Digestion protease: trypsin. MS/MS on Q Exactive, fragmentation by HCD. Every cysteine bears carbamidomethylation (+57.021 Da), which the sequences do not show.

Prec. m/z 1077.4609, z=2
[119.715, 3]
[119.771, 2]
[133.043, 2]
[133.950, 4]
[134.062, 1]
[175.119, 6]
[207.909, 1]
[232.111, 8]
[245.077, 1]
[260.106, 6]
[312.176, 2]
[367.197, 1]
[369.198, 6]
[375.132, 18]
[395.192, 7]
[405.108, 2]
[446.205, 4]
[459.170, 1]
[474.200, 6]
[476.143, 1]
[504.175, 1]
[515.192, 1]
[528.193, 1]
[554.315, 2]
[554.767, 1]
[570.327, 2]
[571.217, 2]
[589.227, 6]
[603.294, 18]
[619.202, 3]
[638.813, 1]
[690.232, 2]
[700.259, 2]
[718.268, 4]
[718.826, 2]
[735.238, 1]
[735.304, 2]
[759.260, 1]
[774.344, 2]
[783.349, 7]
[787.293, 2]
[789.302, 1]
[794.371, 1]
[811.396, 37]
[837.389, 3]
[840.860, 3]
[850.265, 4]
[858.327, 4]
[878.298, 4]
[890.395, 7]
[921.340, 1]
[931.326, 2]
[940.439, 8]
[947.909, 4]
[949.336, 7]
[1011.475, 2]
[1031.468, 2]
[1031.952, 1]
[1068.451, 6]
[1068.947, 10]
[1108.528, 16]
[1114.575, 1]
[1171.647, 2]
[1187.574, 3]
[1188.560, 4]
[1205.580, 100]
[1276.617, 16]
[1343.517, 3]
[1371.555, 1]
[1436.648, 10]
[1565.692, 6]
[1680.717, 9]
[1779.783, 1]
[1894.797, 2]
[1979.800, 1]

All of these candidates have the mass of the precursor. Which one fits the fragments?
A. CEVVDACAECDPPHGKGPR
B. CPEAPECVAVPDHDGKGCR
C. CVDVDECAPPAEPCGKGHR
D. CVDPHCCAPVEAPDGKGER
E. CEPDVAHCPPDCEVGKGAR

C
Ion types: b and y; matched: 2 for A, 2 for B, 32 for C, 8 for D and 2 for E.

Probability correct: 99%
Annotated peaks:
175.119,y1
312.176,y2
369.198,y3
554.315,y5
811.396,y7
940.439,y8
1011.475,y9
1108.528,y10
554.767,y10(2+)
1205.580,y11
603.294,y11(2+)
1276.617,y12
638.813,y12(2+)
1436.648,y13
718.826,y13(2+)
1565.692,y14
783.349,y14(2+)
1680.717,y15
840.860,y15(2+)
1779.783,y16
890.395,y16(2+)
1894.797,y17
947.909,y17(2+)
260.106,b2
375.132,b3
474.200,b4
589.227,b5
718.268,b6
878.298,b7
949.336,b8
1343.517,b12
1979.800,b18
794.371,y7-NH3
1187.574,y11-H2O
1188.560,y11-NH3
774.344,y14-H2O(2+)
571.217,b5-H2O
700.259,b6-H2O
931.326,b8-H2O
133.043,a1
232.111,a2
446.205,a4
921.340,a8
1068.451,p-H2O(2+)
1068.947,p-NH3(2+)
245.077,DE internal
395.192,PPAE internal
405.108,DEC internal
459.170,DVDE internal
476.143,DECA internal
504.175,VDEC internal